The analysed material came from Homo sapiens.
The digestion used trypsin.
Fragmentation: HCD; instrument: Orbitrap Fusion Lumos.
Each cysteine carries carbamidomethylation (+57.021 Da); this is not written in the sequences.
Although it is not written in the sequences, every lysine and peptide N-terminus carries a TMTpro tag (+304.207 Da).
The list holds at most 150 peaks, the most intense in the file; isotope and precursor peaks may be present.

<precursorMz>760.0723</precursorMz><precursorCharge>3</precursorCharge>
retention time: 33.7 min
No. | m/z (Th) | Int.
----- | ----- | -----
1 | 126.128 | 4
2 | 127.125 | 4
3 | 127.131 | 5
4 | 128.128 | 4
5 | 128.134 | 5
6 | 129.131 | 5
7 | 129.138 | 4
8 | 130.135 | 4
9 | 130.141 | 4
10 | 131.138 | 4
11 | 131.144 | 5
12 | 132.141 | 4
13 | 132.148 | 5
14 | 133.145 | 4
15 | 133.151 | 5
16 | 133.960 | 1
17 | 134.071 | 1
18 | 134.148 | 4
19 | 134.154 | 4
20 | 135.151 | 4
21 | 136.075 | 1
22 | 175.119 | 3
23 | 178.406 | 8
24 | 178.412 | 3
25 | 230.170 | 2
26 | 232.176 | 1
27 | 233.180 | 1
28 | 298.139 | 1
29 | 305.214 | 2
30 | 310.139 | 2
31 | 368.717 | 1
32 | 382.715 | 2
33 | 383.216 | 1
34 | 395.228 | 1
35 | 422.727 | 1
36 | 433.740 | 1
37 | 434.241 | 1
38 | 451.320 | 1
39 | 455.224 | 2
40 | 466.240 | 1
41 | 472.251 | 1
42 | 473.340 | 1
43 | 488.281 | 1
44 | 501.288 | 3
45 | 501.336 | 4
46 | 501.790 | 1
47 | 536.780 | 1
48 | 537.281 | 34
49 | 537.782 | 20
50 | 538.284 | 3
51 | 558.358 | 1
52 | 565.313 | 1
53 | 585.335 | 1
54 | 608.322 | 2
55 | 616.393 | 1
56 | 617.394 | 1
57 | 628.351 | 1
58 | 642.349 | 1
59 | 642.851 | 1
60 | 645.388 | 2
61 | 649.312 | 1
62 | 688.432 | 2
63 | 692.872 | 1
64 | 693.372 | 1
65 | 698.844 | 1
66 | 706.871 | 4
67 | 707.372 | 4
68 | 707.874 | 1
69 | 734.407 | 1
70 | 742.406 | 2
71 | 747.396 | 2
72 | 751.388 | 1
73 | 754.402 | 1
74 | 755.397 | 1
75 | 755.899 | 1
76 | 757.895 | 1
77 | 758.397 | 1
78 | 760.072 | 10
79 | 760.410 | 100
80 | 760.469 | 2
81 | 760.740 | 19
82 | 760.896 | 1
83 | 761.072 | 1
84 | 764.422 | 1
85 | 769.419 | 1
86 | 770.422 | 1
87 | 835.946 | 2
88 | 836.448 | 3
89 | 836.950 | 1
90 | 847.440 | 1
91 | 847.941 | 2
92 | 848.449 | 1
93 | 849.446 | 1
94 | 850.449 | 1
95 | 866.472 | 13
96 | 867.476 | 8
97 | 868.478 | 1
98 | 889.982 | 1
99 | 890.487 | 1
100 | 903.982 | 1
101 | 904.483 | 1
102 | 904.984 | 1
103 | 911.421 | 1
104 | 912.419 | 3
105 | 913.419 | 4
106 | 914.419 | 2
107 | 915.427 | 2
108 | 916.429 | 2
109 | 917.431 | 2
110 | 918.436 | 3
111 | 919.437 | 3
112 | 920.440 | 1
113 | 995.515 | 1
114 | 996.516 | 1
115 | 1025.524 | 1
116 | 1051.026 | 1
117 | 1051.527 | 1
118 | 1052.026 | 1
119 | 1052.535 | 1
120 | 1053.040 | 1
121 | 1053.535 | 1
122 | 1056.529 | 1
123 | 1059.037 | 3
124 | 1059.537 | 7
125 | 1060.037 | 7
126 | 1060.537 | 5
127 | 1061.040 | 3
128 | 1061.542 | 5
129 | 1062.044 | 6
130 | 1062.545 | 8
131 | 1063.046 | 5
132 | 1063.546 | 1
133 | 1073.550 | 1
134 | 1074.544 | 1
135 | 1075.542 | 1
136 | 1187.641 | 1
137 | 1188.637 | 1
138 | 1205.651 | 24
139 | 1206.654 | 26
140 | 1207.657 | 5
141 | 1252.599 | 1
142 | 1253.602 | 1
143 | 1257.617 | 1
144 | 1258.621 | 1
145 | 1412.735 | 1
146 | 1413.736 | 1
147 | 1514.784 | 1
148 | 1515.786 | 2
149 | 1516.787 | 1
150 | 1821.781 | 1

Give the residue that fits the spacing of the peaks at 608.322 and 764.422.
Delta = 156.100; match: arginine (R) (residue mass 156.101).

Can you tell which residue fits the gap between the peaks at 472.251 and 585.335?
The residue mass of leucine or isoleucine (L/I) is 113.084, which matches the gap of 113.084.

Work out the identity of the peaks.
ion	m/z
y1+	175.119
y4+	472.251
y5+	585.335
y7+	769.419
y8+	866.472
y8++	433.740
y9+	995.515
y11+	1205.651
y14+	1514.784
y14++	757.895
y15++	835.946
b3+	608.322
b4+	764.422
b4++	382.715
b7+	1073.550
b7++	537.281
b9++	642.349
b10+	1412.735
b10++	706.871
b13++	847.440
b14++	903.982
y4-NH3+	455.224
y8-NH3+	849.446
y11-H2O+	1187.641
b4-NH3+	747.396
b5-NH3++	422.727
b7-NH3+	1056.529
p-NH3+++	754.402
p+++	760.072
PAE internal	298.139
PPD internal	310.139
PPSL internal	395.228
DRPP internal	466.240
whole tag	305.214
reporter ion	126.128
reporter ion	127.125
reporter ion	127.131
reporter ion	128.128
reporter ion	128.134
reporter ion	129.131
reporter ion	129.138
reporter ion	130.135
reporter ion	130.141
reporter ion	131.138
reporter ion	131.144
reporter ion	132.141
reporter ion	132.148
reporter ion	133.145
reporter ion	133.151
reporter ion	134.148
reporter ion	134.154
reporter ion	135.151
b4++ isotope	383.216
y8++ isotope	434.241
b7++ isotope	537.782
b7++ 2nd isotope	538.284
b9++ isotope	642.851
b10++ isotope	707.372
b10++ 2nd isotope	707.874
y14++ isotope	758.397
y7+ isotope	770.422
y15++ isotope	836.448
y15++ 2nd isotope	836.950
b13++ isotope	847.941
b13++ 2nd isotope	848.449
y8-NH3+ isotope	850.449
y8+ isotope	867.476
y8+ 2nd isotope	868.478
b14++ isotope	904.483
b14++ 2nd isotope	904.984
y9+ isotope	996.516
b7+ isotope	1074.544
b7+ 2nd isotope	1075.542
y11+ isotope	1206.654
y11+ 2nd isotope	1207.657
b10+ isotope	1413.736
y14+ isotope	1515.786
y14+ 2nd isotope	1516.787

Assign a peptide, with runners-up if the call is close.
TSDRPPDPLEPPSLPAER
Chance of being right: 99%

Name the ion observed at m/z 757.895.
The peak at m/z 757.895 is assigned to y14++, which represents the last 14 residues (PPDPLEPPSLPAER), charge 2+.

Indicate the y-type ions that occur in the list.
y1, y4, y5, y7, y8, y9, y11, y14 and y15.